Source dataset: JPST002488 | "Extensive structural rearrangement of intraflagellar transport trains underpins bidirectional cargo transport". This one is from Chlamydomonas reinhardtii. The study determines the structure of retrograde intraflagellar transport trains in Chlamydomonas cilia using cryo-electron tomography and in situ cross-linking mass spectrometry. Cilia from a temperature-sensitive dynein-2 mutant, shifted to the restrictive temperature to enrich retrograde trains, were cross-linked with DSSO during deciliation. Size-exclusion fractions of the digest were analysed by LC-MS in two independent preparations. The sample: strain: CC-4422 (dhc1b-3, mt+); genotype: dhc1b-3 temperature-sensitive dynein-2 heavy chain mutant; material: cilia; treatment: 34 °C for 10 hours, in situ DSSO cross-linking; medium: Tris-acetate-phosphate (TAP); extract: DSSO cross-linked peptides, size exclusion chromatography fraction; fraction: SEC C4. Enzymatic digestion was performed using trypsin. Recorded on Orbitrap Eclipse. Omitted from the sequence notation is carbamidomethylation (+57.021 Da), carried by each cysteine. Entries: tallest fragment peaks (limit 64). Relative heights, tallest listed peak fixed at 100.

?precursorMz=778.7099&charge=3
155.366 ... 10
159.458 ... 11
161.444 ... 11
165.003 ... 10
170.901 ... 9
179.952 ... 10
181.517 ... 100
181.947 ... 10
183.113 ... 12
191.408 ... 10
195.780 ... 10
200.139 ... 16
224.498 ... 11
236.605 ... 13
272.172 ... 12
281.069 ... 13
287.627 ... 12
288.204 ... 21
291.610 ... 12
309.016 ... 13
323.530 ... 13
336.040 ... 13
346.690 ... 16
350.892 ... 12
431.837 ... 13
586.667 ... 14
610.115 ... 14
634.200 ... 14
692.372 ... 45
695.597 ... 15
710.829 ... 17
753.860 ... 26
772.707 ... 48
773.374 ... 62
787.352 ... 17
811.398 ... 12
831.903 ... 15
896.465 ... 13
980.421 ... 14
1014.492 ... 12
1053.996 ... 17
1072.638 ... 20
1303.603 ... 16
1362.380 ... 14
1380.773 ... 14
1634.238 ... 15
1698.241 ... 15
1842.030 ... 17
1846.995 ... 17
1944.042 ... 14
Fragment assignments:
mz,ion
272.17,y2
692.37,y6
346.69,y6(2+)
896.47,y8
753.86,y13(2+)
831.90,y15(2+)
1054.00,y19(2+)
710.83,b13-H2O(2+)
200.14,a2
772.71,precursor-H2O(3+)
Match: QVEESVGVPHNFDGFPPPEPR
How sure: good, 90%
Modified residues: none
Calculated mass: 2333.1077 Da
Mass error: +0.1 ppm
Backbone bonds with an ion: 6 of 20
Protein match: adenylate kinase (CHLRE_06g249900v5, A8HYW3)
Location: 1066-1086
Protein's organism: Chlamydomonas reinhardtii
Observed mass: 2333.108 Da
Order taken from the database: Q1-V2, E3-V6, G7-V8, P9-D13, G14-F15, P16-E19, P20-R21